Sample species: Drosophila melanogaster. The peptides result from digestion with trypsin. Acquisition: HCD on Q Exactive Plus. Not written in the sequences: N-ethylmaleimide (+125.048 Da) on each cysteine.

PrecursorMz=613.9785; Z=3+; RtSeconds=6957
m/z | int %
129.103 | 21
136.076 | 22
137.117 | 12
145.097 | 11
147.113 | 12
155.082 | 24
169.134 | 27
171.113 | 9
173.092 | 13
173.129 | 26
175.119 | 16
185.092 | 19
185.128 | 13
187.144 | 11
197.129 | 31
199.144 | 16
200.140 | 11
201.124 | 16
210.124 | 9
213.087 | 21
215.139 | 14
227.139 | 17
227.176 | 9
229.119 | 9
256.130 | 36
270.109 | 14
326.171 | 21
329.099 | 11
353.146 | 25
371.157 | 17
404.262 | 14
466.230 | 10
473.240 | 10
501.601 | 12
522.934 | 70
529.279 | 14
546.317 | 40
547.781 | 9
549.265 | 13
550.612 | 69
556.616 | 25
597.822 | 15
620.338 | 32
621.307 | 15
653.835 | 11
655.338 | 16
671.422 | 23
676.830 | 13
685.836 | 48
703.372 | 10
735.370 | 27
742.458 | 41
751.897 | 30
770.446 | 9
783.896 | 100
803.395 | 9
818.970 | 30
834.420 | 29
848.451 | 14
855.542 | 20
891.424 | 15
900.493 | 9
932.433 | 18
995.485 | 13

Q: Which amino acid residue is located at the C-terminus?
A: Arginine [R].

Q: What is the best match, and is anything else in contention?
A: ATTPVEFVM(+15.99)EVTDKTR (99%)

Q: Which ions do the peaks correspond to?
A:
145.10	a2
155.08	b2-H2O
173.09	b2
175.12	y1
256.13	b3-H2O
326.17	PVE internal
404.26	y3
473.24	PVEF internal
522.93	y13^3+
547.78	y9^2+
556.62	y14^3+
620.34	y5
653.84	y11-CH4SO^2+
676.83	y11-H2O^2+
685.84	y11^2+
703.37	y12-CH4SO^2+
735.37	y12^2+
751.90	y13-CH4SO^2+
783.90	y13^2+
834.42	y14^2+
848.45	y7
995.49	y8